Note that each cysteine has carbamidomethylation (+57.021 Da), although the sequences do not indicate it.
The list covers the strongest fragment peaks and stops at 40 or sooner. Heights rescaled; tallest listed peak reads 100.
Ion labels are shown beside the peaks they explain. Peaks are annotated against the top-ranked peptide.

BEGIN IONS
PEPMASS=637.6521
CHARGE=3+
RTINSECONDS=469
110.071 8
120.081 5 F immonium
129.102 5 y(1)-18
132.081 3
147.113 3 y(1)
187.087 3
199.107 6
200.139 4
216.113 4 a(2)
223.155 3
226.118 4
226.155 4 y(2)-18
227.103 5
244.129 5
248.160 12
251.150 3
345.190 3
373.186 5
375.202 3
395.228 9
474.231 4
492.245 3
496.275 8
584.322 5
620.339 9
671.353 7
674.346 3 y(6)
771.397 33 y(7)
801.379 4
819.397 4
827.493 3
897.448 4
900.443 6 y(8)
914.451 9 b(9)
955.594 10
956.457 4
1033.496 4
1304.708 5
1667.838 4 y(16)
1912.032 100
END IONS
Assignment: GWSGPKPGFPEPTNNTPK
ID confidence: 90%
Runners-up: n/a
Calculated mass: 1909.9323 Da; Error: +1.2 ppm; Matched intensity: 24%; Neutral mass: 1909.934 Da

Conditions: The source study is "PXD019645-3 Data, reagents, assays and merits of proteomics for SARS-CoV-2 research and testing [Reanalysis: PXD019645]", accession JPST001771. Recorded for this sample: material: cells. Protein cleavage by trypsin. These spectra were measured on Orbitrap Fusion Lumos.